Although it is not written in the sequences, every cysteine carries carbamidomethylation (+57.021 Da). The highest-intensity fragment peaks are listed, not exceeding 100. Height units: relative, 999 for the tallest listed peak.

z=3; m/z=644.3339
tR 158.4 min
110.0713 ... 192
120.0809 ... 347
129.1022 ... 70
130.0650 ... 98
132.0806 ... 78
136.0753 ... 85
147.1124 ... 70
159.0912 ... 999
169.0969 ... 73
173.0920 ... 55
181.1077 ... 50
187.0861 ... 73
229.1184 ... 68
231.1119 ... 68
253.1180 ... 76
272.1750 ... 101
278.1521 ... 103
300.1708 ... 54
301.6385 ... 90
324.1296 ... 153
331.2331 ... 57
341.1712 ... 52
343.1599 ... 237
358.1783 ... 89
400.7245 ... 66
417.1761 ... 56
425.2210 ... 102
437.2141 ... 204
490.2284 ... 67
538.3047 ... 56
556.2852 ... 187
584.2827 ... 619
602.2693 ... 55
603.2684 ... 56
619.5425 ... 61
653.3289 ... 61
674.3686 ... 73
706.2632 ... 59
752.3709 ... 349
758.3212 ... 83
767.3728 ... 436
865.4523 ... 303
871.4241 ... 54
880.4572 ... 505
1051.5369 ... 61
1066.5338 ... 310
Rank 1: AHDLFPALWLNDLFMK
Confidence: low, 55%
Runners-up: AHDLFPAIWLNDLFMK (low, 40%)
Mass alone cannot separate the I and L versions.
Measured neutral mass: 1929.980 Da
Ions assigned (first sequence): {"imm(W)": 159.0912, "b5": 584.2827, "y7": 880.4572, "y6": 767.3728, "b7": 752.3709, "imm(F)": 120.0809, "y8": 1066.5338, "b8": 865.4523, "int. LND": 343.1599, "b4": 437.2141, "imm(H)": 110.0713, "a5": 556.2852, "b3": 324.1296, "y2": 278.1521, "y3": 425.2210, "int. LW-CO": 272.1750, "int. PA": 169.0969, "y1": 147.1124, "y1-H2O": 129.1022, "int. DL": 229.1184, "int. NDLF": 490.2284, "y5": 653.3289, "b9": 1051.5369, "y4": 538.3047, "int. LW": 300.1708, "b6 2+": 341.1712, "a2": 181.1077}

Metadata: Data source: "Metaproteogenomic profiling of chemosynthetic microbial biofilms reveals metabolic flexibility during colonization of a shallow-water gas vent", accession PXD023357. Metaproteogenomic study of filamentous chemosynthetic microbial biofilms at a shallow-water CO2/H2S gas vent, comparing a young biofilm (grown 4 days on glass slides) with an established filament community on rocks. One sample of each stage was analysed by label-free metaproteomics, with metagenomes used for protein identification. Sample conditions: organism: microbial mat metagenome (Epsilon- and Gammaproteobacteria); material: filamentous microbial biofilm; setting: shallow-water marine gas vent, about 3 m depth; extract: total protein, Laemmli buffer and urea, in-gel trypsin digest; method: label-free nanoLC-MS/MS, C18, Q Exactive HF, data-dependent acquisition. The proteins had been digested by trypsin.